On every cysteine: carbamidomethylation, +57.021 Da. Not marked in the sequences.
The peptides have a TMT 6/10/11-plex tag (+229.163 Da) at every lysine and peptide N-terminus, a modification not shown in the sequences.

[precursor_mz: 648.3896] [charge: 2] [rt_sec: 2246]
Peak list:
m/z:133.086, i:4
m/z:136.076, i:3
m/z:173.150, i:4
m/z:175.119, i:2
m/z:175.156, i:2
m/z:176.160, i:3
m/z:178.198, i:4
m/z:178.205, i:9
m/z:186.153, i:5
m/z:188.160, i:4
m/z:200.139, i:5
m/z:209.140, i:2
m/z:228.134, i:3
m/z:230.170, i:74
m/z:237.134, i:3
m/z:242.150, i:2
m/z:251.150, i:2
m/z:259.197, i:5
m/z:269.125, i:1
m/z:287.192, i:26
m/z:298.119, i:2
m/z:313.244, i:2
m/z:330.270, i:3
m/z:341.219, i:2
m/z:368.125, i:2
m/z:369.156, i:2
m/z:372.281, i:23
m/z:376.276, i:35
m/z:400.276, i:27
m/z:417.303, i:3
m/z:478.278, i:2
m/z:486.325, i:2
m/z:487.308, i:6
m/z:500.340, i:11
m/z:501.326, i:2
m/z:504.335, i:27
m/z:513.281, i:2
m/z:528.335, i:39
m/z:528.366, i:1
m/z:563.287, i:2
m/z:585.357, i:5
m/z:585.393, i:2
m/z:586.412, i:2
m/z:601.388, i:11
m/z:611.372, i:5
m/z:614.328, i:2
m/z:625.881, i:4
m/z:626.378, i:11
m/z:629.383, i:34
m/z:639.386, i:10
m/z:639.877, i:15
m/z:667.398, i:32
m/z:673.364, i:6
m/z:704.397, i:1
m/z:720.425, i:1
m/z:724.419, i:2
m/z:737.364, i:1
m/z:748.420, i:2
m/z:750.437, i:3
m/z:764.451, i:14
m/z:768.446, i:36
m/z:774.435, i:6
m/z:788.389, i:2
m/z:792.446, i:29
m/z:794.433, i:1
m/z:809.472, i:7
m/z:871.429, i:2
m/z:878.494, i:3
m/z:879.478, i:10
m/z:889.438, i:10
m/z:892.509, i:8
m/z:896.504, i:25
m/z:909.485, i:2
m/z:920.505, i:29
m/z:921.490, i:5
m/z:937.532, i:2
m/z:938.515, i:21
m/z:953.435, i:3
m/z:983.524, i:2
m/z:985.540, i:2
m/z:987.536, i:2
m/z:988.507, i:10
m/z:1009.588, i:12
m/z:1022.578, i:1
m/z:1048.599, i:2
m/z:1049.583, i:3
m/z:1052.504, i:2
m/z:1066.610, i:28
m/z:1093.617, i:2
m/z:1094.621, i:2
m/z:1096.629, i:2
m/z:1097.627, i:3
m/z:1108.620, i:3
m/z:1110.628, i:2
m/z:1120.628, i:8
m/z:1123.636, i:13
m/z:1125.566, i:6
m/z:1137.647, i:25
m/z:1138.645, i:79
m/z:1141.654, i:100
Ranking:
1. GLQTYQK | near certain
Formula: C53[13C]8H100N12[15N]2O16; Precursor error: -0.3 ppm; Explained intensity: 54%; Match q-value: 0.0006; Protein match: Immunity-related GTPase family M protein 3 (Igtp, Q9DCE9); Location: 314-320; Stretches of unproven order: none
Fragment assignments:
| m/z | ion |
|---|---|
| 136.076 | immonium Y |
| 230.170 | whole tag |
| 242.150 | internal LQ |
| 259.197 | a1 |
| 287.192 | b1 |
| 372.281 | a2 |
| 376.276 | y1 |
| 400.276 | b2 |
| 486.325 | y2-H2O |
| 487.308 | y2-NH3 |
| 500.340 | a3 |
| 504.335 | y2 |
| 528.335 | b3 |
| 601.388 | a4 |
| 611.372 | b4-H2O |
| 629.383 | b4 |
| 639.386 | precursor-H2O++ |
| 639.877 | precursor-NH3++ |
| 667.398 | y3 |
| 750.437 | y4-H2O |
| 764.451 | a5 |
| 768.446 | y4 |
| 774.435 | b5-H2O |
| 792.446 | b5 |
| 878.494 | y5-H2O |
| 879.478 | y5-NH3 |
| 892.509 | a6 |
| 896.504 | y5 |
| 920.505 | b6 |
| 1009.588 | y6 |

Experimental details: Sample species: Mus musculus. Sample conditions: run type: fraction series; material: liver; genotype: Hlcs floxed; time: 24 h fasted; tmt mix: eGFP-injected control and iCre-injected Hlcs liver knockout; fraction: 7. The protease here was trypsin. Note that the data were acquired on Orbitrap Fusion Lumos with HCD fragmentation.